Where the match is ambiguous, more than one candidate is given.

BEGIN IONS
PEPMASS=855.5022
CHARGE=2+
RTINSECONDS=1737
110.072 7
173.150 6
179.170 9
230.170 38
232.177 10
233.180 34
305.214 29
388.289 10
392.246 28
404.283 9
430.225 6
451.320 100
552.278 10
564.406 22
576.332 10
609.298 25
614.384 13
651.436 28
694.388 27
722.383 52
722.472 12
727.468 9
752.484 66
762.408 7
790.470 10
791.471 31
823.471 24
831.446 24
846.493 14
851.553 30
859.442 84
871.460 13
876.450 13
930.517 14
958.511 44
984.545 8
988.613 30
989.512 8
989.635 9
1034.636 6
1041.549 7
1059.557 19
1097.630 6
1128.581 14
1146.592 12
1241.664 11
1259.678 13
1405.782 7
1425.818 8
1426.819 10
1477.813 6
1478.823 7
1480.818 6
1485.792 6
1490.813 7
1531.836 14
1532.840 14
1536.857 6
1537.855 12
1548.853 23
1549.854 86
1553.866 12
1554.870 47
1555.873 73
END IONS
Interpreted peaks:
- y1 +K(tmtpro), 451.32
- y2 +I, 564.41
- y3 +S, 651.44
- y4 +T, 752.48
- y5 +V, 851.55
- y6 +H, 988.61
- b1 +(tmtpro)-S, 392.25
- b2 +C(cam), 552.28
- b3 +G, 609.30
- b4 +L, 722.38
- b5 +H, 859.44
- b5²⁺, 430.23
- b6 +V, 958.51
- b7 +T, 1059.56
- b8 +S, 1146.59
- b9 +I, 1259.68
- b7-H2O, 1041.55
- b8-H2O, 1128.58
- b9-H2O, 1241.66
- a4, 694.39
- a5, 831.45
- a6, 930.52
- parent-H2O²⁺, 846.49
- imm H, 110.07
- intact tag, 305.21
Peptide call: (tmtpro)-SC(cam)GLHVTSIK(tmtpro)
Confidence: very likely, 90%
Formula: C62[13C]14H130N16[15N]4O21S | Monoisotopic mass: 1708.9791 Da | Mass error: +6.3 ppm | Explained intensity: 53% | Cleavages seen: 9 of 9 | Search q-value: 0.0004 | Source protein: CTP synthase 1 (CTPS1, P17812) | Species: Homo sapiens | Neutral mass: 1708.990 Da | Order not fixed by the main ion series: none

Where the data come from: Derived from Homo sapiens. Sample conditions: material: cells; health: childhood B cell precursor acute lymphoblastic leukemia; extract: soluble protein after heat treatment; fraction: 56. Peptides were produced with trypsin as the protease. The mass spectrometer used was Q Exactive HF, with HCD as the fragmentation method.